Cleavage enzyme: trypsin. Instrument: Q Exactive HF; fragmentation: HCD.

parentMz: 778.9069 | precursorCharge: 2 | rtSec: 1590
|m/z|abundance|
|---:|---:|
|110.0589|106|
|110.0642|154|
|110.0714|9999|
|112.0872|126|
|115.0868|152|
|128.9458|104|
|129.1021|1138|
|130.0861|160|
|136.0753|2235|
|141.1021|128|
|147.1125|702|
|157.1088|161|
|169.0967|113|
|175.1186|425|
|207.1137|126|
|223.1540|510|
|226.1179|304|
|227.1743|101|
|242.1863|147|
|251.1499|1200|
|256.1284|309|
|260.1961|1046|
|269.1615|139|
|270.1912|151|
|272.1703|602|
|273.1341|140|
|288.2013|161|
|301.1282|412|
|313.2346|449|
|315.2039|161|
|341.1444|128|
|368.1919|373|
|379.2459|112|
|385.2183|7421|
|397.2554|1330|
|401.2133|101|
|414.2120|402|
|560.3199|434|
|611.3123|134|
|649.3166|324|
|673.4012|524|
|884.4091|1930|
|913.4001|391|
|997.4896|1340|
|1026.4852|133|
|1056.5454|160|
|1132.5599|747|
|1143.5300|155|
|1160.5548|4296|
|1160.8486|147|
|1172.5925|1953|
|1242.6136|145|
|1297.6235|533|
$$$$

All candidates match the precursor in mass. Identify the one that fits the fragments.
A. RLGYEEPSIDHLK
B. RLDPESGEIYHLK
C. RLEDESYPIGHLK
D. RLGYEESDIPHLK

B: RLDPESGEIYHLK. The b and y ions that match come to 7 for A, 14 for B, 7 for C and 7 for D.

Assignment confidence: near certain
Marked peaks: 110.0714 H immonium; 112.0872 R-NH3 immonium; 129.1021 y1-H2O; 130.0861 y1-NH3; 136.0753 Y immonium; 147.1125 y1; 223.1540 internal HL-CO; 242.1863 y2-H2O; 251.1499 internal HL; 260.1961 y2; 270.1912 b2; 273.1341 internal YH-CO; 301.1282 internal YH; 368.1919 b3-NH3; 379.2459 y3-H2O; 385.2183 b3; 397.2554 y3; 414.2120 internal IYH; 560.3199 y4; 611.3123 b5; 649.3166 b11 2+; 673.4012 y5; 884.4091 b8; 997.4896 b9; 1132.5599 a10; 1143.5300 b10-NH3; 1160.5548 b10; 1172.5925 y10; 1297.6235 b11